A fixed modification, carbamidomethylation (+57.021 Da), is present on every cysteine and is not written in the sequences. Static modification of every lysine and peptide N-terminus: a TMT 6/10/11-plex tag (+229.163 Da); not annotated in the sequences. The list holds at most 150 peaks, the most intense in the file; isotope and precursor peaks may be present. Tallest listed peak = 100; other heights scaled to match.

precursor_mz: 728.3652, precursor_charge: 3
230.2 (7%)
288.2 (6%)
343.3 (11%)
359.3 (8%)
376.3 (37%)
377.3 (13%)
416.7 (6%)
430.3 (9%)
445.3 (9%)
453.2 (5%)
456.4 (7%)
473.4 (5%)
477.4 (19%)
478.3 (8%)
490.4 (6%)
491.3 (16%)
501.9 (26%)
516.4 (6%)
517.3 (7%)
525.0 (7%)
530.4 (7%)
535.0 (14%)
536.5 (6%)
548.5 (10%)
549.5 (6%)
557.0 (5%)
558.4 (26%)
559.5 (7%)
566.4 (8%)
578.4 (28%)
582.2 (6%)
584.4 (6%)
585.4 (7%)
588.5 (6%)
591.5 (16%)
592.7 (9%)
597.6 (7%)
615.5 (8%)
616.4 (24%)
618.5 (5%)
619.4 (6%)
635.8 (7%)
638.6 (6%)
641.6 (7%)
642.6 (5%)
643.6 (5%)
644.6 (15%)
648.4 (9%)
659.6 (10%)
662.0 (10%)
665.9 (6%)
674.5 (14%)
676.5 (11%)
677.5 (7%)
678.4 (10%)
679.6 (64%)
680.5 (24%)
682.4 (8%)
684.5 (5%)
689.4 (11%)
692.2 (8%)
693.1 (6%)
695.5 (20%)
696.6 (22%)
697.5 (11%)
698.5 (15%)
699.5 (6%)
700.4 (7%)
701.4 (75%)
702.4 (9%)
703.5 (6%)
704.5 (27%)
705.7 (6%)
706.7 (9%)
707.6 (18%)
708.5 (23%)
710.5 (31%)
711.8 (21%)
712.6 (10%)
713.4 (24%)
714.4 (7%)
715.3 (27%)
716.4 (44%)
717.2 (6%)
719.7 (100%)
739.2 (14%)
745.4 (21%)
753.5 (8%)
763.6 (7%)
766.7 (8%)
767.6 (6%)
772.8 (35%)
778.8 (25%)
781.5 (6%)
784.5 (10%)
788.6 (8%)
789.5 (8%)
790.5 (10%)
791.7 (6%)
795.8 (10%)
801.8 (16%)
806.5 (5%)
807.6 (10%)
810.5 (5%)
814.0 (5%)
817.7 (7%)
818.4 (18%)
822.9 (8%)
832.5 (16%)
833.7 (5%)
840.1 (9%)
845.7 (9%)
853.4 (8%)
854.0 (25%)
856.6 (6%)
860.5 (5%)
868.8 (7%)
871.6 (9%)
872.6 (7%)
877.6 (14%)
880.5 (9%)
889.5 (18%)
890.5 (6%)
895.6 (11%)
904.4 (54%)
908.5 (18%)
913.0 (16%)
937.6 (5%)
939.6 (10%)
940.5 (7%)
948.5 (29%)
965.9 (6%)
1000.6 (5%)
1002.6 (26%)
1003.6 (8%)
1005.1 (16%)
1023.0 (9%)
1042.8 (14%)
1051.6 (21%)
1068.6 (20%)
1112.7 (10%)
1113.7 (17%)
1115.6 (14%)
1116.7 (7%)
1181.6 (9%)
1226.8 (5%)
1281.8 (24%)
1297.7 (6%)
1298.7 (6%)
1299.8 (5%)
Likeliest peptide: M[Oxidation]NNNIGILCYEGEAALR
Reliability: 0.99
Mods: oxidation on M1 | Chemical formula: C89[13C]4H152N25[15N]O30S2 | Monoisotopic mass: 2182.0714 Da | Matched intensity: 29% | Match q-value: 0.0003 | Protein match: Isoform 4 of Transcription cofactor vestigial-like protein 4 (VGLL4, Q14135-4) | Order not shown by the fragments: M1-N2, N3-I5, G12-E13
Fragment ions: 288.2 = y2; 359.3 = y3; 430.3 = y4; 491.3 = b2; 535.0 = y9++; 558.4 = b8++; 591.5 = y10++; 616.4 = y6; 676.5 = y12++; 701.4 = b4-H2O; 702.4 = b4-H2O M+1; 719.7 = b10++ or b4; 745.4 = y7; 784.5 = b11++; 832.5 = b5; 871.6 = b6-H2O; 877.6 = b13++; 889.5 = b6; 890.5 = b6 M+1; 908.5 = y8; 913.0 = b14++; 948.5 = b15++; 1002.6 = b7; 1003.6 = b7 M+1; 1005.1 = b16++; 1068.6 = y9; 1115.6 = b8; 1116.7 = b8 M+1; 1181.6 = y10

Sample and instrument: The material is from Homo sapiens. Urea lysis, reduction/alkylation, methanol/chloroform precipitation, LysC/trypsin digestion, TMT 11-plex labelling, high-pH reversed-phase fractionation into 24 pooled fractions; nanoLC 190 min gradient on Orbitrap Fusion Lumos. Proteins were cut into peptides with trypsin. Run on Orbitrap Fusion Lumos, fragmented with CID. Expect fragment mass errors of up to 0.5 m/z.